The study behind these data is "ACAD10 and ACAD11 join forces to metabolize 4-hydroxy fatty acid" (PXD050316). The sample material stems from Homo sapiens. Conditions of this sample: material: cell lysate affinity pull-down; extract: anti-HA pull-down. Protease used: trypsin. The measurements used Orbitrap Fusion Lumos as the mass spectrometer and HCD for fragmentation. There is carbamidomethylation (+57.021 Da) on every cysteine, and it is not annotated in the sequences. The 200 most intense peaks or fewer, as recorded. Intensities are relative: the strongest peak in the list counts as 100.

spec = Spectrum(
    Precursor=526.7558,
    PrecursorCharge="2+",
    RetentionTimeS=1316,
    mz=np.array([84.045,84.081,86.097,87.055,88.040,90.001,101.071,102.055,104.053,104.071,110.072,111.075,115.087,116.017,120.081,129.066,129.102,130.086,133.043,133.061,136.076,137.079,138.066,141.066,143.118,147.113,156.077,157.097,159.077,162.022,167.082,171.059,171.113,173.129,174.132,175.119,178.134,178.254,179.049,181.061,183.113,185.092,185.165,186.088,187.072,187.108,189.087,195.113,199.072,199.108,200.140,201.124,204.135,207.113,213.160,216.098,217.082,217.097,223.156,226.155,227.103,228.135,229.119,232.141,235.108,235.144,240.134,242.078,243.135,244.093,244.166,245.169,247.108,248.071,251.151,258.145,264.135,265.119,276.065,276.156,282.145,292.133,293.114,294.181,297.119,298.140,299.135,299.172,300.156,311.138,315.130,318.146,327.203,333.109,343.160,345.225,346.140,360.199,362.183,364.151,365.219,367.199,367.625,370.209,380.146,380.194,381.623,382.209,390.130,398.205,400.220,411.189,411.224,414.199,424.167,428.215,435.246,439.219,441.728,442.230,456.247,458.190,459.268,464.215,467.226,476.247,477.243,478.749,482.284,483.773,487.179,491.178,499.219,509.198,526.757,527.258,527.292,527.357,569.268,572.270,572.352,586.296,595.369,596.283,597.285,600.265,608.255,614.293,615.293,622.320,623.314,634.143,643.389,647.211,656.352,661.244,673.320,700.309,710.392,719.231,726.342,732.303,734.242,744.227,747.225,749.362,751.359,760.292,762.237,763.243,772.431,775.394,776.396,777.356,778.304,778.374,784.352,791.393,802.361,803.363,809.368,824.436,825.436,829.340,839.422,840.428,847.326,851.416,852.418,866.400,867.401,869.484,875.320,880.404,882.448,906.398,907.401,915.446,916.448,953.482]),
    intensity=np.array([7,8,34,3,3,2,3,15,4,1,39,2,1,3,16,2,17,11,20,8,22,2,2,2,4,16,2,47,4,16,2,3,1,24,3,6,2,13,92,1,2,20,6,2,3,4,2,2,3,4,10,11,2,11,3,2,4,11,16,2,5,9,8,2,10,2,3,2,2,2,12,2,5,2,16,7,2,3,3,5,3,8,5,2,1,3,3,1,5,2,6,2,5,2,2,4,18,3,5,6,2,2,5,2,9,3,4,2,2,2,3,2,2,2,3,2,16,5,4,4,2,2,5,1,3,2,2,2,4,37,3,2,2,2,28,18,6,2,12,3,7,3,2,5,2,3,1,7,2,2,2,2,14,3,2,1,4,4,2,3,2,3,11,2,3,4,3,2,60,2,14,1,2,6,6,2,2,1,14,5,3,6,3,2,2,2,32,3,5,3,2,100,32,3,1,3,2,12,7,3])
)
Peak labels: 147.113 -> y1; 276.156 -> y2; 439.219 -> y3; 673.320 -> y5; 802.361 -> y6; 915.446 -> y7; 251.151 -> b2; 380.194 -> b3; 467.226 -> b4; 614.293 -> b5; 777.356 -> b6; 906.398 -> b7; 129.102 -> y1-H2O; 130.086 -> y1-NH3; 258.145 -> y2-H2O; 784.352 -> y6-H2O; 362.183 -> b3-H2O; 596.283 -> b5-H2O; 223.156 -> a2; 586.296 -> a5; 749.362 -> a6; 526.757 -> p++; 346.140 -> int. ESF-H2O; 364.151 -> int. ESF; 84.045 -> imm. E-H2O; 84.081 -> imm. K-NH3; 86.097 -> imm. L/I; 102.055 -> imm. E; 110.072 -> imm. H; 120.081 -> imm. F; 136.076 -> imm. Y; 111.075 -> imm. H isotope; 137.079 -> imm. Y isotope; 527.258 -> p++ isotope; 597.285 -> b5-H2O isotope; 615.293 -> b5 isotope; 803.363 -> y6 isotope; 907.401 -> b7 isotope; 916.448 -> y7 isotope
Interpretation: HLESFYEK
Confidence: strong
Close rivals: none
Modifications: none
Cleavages seen: 7 of 7
Protein: Retinitis pigmentosa 9 protein (RP9, Q8TA86)
Residues: 47-54
Organism: Homo sapiens
Neutral mass: 1051.497 Da
Order not fixed by the main ion series: none